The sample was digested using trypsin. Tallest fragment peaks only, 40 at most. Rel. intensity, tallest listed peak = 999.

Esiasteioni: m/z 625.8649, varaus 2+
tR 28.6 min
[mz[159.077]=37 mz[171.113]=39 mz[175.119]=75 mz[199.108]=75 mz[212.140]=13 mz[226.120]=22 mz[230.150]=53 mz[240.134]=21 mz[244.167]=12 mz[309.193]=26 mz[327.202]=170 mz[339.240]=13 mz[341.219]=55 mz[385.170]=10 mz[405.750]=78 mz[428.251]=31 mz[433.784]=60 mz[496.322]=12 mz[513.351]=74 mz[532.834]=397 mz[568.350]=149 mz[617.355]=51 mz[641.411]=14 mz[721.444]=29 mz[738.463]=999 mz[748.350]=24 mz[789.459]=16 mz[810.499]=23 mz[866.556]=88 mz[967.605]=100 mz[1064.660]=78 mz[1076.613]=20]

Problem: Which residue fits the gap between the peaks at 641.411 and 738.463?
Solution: The separation is 97.052, consistent with proline (P) at residue mass 97.053.

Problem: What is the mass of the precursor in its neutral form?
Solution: 1249.715 Da, found by subtracting 1.00728 from the m/z and multiplying the difference by 2.

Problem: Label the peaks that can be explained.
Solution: 175.119: y1 +R; 513.351: y4 +PLK; 641.411: y5 +Q; 738.463: y6 +P; 866.556: y7 +K; 433.784: y7²⁺; 967.605: y8 +T; 1064.660: y9 +P; 532.834: y9²⁺; 568.350: y10²⁺ +A; 385.170: b4; 1076.613: b10; 496.322: y4-NH3; 721.444: y6-NH3; 159.077: a2; 617.355: precursor-NH3²⁺; 171.113: PT-CO internal; 199.108: PT internal; 212.140: TK-H2O internal; 226.120: PQ internal; 230.150: TK internal; 309.193: PTK-H2O internal; 327.202: PTK internal; 339.240: PLK internal

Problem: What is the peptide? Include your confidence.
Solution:
- DAPTKPQPLKR (prob. 0.99)